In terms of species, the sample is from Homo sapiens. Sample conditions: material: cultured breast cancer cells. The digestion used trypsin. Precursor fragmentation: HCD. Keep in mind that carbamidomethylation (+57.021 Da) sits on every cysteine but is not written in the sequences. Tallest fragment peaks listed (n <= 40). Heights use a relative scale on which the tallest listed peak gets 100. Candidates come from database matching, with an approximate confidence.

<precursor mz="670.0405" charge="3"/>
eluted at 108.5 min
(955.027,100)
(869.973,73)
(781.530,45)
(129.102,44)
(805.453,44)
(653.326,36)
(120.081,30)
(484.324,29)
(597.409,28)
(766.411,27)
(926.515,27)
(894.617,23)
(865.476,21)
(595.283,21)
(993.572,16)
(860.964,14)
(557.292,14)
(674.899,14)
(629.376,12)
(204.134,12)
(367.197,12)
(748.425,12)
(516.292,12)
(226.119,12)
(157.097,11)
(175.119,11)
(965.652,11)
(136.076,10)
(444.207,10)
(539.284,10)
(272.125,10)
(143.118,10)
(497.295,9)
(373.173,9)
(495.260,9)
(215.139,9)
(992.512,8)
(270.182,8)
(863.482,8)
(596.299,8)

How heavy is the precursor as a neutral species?
Evaluating 3 × (m/z − 1.00728) gives 2007.100 Da.

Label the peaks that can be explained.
{"204.134": "y2+ +GK", "367.197": "y3+ +Y", "495.260": "y5+ +GA", "596.299": "y6+ +T", "653.326": "y7+ +G", "766.411": "y8+ +L", "865.476": "y9+ +V", "993.572": "y10+ +K", "497.295": "y10++", "674.899": "y13++ +ELL", "748.425": "y14++ +F", "805.453": "y15++ +N", "869.973": "y16++ +E", "926.515": "y17++ +I", "955.027": "y18++ +G", "157.097": "b2+ +VG", "270.182": "b3+ +I", "860.964": "y16-H2O++", "129.102": "a2+", "120.081": "immonium F", "136.076": "immonium Y"}

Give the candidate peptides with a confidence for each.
{"VGIENFELLKVLGTGAYGK": "99%"}

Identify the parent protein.
Ribosomal protein S6 kinase alpha-5 (RPS6KA5, O75582), residues 44 to 62.

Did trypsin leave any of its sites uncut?
1, after K10.